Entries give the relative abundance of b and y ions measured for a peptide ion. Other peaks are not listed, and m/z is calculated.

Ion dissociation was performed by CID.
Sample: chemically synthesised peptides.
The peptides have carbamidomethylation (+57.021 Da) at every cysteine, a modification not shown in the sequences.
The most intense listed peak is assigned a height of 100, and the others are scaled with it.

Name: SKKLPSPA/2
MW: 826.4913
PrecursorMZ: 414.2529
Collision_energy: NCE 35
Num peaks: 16
187.1077 65 y2+
216.1343 14 b2+
229.1603 1 b4++
274.1397 5 y3+
277.6867 2 b5++
321.2027 7 b6++
344.2292 6 b3+
369.7291 100 b7++
371.1925 55 y4+
457.3133 19 b4+
484.2766 13 y5+
554.3661 16 b5+
612.3715 60 y6+
641.3981 44 b6+
738.4509 4 b7+
740.4665 2 y7+

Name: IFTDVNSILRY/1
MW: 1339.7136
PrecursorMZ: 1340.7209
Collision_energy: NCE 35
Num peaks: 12
477.2344 1 b4+
564.3504 2 y4+
651.3824 3 y5+
690.3457 2 b6+
765.4254 4 y6+
777.3777 2 b7+
864.4938 100 y7+
890.4618 1 b8+
979.5208 5 y8+
1080.5684 2 y9+
1159.6470 19 b10+
1227.6368 2 y10+

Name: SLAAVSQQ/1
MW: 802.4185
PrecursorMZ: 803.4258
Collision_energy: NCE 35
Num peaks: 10
272.1605 9 b3+
275.1350 9 y2+
343.1976 16 b4+
362.1670 51 y3+
442.2660 55 b5+
461.2354 44 y4+
529.2980 40 b6+
532.2725 22 y5+
603.3097 70 y6+
657.3566 100 b7+

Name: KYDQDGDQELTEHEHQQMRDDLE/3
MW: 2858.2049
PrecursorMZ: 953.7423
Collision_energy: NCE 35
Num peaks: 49
292.1656 2 b2+
389.6736 2 y6++
407.1925 11 b3+
453.7029 2 y7++
517.7322 2 y8++
535.2511 3 b4+
540.2175 2 b9++
586.2617 6 y9++
596.7595 4 b10++
647.2995 10 y5+
650.2780 26 b5+
707.2995 1 b6+
711.8046 3 b12++
719.3124 16 y11++
778.3400 13 y6+
780.3340 9 b13++
783.8337 5 y12++
822.3264 33 b7+
834.3575 19 y13++
844.8553 21 b14++
890.8996 16 y14++
906.3986 19 y7+
913.3848 16 b15++
977.4141 8 b16++
1019.4502 15 y16++
1034.4572 17 y8+
1041.4434 6 b17++
1076.9636 8 y17++
1079.4276 11 b9+
1105.4744 100 y18++
1106.9636 25 b18++
1162.9878 30 y19++
1171.5160 31 y9+
1185.0142 2 b19++
1192.5117 6 b10+
1227.0171 26 y20++
1242.5277 3 b20++
1284.5306 48 y21++
1293.5593 4 b11+
1300.0411 4 b21++
1300.5586 15 y10+
1356.5831 4 b22++
1366.0623 43 y22++
1422.6019 7 b12+
1437.6176 10 y11+
1559.6609 1 b13+
1566.6602 2 y12+
1667.7078 3 y13+
1688.7035 3 b14+

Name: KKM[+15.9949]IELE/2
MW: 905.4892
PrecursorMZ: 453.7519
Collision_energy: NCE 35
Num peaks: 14
148.0604 35 y1+
257.1972 7 b2+
259.1620 7 b4++
261.1445 50 y2+
323.6833 7 b5++
380.2253 100 b6++
390.1871 13 y3+
404.2326 20 b3+
503.2711 9 y4+
517.3167 24 b4+
646.3593 41 b5+
650.3066 7 y5+
759.4433 50 b6+
778.4015 20 y6+